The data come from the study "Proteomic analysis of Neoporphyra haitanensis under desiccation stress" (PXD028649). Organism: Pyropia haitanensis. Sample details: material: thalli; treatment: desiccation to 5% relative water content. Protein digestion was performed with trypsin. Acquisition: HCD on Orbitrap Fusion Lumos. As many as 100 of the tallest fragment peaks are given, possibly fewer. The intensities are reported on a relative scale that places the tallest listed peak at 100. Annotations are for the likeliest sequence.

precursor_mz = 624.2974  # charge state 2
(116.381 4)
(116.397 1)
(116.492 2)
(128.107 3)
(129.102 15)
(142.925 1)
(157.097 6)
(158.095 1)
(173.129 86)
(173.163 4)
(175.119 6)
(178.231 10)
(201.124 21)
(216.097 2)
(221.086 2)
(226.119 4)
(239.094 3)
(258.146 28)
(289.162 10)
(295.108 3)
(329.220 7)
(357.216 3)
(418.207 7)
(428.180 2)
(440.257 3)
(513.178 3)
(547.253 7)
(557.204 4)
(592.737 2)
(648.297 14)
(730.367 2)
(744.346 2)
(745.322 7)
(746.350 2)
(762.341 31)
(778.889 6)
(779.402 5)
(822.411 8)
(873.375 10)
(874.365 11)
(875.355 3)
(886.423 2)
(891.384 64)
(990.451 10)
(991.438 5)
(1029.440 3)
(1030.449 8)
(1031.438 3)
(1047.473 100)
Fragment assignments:
175.119  y1
289.162  y2
418.207  y3
547.253  y4
648.297  y5
762.341  y6
891.384  y7
990.451  y8
1047.473  y9
201.124  b2
258.146  b3
357.216  b4
158.095  y1-NH3
745.322  y6-NH3
873.375  y7-H2O
874.365  y7-NH3
1030.449  y9-NH3
173.129  a2
329.220  a4
129.102  internal GV-CO
157.097  internal GV
216.097  internal NT
Proposed peptides:
#1 SIGVENTEENR	99%
Formula: C49H82N16O22; Precursor mass error: +1.0 ppm; Matched intensity: 83%